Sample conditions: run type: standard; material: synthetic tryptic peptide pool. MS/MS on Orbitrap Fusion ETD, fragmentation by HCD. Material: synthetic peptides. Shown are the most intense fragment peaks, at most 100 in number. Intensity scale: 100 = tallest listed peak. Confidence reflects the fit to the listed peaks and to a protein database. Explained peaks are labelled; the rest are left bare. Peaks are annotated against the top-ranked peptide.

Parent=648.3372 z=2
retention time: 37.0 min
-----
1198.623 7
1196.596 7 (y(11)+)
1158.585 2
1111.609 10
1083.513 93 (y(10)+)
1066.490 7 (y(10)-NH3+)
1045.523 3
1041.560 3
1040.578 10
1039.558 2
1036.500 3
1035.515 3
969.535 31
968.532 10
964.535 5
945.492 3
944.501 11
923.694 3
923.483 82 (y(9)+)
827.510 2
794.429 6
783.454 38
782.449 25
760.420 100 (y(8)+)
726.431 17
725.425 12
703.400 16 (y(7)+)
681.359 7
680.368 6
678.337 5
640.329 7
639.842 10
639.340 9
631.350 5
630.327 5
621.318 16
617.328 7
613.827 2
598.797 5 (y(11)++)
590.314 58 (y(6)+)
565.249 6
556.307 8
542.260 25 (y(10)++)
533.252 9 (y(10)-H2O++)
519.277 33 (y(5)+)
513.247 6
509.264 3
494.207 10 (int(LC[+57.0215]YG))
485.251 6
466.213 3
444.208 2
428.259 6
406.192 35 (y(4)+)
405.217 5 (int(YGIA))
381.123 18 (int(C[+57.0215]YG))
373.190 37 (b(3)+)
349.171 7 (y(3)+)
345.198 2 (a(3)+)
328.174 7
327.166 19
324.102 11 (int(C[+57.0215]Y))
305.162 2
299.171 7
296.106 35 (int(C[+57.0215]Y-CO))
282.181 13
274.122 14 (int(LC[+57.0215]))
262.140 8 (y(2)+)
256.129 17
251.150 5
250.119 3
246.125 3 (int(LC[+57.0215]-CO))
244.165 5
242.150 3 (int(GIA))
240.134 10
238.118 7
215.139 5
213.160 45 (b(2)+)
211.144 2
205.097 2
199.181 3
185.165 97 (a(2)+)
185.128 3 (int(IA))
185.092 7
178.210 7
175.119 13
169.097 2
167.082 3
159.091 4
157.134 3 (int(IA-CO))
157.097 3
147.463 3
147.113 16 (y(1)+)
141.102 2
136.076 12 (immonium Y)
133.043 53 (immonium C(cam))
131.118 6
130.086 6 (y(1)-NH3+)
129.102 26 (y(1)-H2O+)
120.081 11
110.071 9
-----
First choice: VLC[+57.0215]YGIALGSDK - secure, 99%
Modified residues: carbamidomethylation on C3
Theoretical neutral mass: 1294.6591 Da
Precursor error: +0.6 ppm
Intensity explained: 64%
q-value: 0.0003
Cleavage: one end was not made by the enzyme
Order taken from the database: none